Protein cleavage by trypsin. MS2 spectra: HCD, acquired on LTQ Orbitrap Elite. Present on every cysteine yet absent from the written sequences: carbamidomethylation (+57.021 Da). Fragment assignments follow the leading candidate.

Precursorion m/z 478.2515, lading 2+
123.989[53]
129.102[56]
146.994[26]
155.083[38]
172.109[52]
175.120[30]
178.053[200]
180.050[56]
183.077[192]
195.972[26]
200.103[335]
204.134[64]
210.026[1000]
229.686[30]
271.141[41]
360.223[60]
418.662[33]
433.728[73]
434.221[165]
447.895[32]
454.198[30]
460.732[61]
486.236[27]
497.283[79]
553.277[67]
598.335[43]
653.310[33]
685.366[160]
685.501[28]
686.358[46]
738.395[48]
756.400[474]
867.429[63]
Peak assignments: {"y2 +GK": 204.134, "y4 +GV": 360.223, "y5 +H": 497.283, "y6 +T": 598.335, "y7 +S": 685.366, "y8 +A": 756.400, "b2 +AQ": 200.103, "b3 +A": 271.141, "b7": 653.310, "y1-H2O": 129.102, "y8-H2O": 738.395, "y9-NH3": 867.429, "y9-H2O 2+": 433.728, "y9-NH3 2+": 434.221, "b2-NH3": 183.077, "a2": 172.109}
Peptide: AQASTHGVGK (0.99)
Formula: C39H66N14O14
Calculated mass: 954.4883 Da
Mass error: +0.2 ppm
Explained intensity: 52%
Neutral mass: 954.488 Da
Order not fixed by the main ion series: A1-Q2, G9-K10